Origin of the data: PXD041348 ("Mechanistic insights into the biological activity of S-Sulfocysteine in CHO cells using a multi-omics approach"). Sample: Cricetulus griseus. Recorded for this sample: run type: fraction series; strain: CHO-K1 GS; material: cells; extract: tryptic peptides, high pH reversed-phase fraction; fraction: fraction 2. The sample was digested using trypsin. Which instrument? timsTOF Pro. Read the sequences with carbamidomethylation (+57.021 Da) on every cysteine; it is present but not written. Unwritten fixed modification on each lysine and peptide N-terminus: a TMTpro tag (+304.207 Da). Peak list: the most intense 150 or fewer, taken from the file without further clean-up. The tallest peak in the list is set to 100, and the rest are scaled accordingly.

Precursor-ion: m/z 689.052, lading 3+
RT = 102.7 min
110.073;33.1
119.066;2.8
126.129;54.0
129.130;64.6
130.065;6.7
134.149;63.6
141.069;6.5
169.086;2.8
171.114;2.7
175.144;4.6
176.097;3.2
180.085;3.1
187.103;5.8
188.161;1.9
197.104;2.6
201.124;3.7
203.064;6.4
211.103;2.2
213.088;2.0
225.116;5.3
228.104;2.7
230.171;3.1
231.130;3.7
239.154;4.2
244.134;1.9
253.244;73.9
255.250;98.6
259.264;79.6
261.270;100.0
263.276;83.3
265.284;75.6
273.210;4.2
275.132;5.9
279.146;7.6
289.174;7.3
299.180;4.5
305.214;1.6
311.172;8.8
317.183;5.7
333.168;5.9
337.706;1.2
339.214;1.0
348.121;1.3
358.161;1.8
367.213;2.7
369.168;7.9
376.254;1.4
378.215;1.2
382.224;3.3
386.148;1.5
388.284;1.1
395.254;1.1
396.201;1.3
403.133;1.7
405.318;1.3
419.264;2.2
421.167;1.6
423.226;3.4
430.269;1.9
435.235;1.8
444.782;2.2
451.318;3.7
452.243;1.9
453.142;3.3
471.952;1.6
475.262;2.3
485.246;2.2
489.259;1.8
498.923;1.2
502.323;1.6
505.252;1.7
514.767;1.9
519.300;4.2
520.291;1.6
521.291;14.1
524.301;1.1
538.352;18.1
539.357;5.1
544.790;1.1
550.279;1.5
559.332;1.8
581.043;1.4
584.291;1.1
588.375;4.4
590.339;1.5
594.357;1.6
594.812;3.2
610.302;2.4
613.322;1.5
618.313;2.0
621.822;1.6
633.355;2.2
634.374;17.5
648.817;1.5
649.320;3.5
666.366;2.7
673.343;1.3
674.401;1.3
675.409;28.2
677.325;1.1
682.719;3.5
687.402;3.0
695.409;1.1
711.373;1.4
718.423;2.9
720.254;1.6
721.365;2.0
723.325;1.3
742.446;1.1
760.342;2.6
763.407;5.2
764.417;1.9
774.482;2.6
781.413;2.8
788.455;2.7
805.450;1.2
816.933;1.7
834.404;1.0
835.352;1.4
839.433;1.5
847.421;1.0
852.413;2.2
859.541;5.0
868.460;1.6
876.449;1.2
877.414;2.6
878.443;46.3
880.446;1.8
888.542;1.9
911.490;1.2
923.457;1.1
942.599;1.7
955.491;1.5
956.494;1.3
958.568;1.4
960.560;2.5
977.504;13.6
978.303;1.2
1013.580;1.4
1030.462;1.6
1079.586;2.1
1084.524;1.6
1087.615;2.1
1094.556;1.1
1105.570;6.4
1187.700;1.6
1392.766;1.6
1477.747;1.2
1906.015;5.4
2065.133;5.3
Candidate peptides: {"TDLEDVQTALHSK": "firm, 99%"}
Mods: only the fixed ones
Molecular formula: C77[13C]14H151N19[15N]4O30
Calculated monoisotopic mass: 2064.1348 Da
Explained intensity: 32%
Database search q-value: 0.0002
Neutral mass: 2064.134 Da
Order taken from the database: T1-D2, A9-L10
Fragment annotation: y1+ (451.318) | y2+ (538.352) | y3+ (675.409) | y5+ (859.541) | y5++ (430.269) | y8+ (1187.700) | y8++ (594.357) | b2+ (521.291) | b3+ (634.374) | b4+ (763.407) | b5+ (878.443) | b6+ (977.504) | b7+ (1105.570) | precursor+ (2065.133) | internal DLE (358.161) | imm(H) (110.073) | tag ion (305.214) | tag reporter (126.129) | tag reporter (129.130) | tag reporter (134.149) | y2+ isotope (539.357) | b4+ isotope (764.417)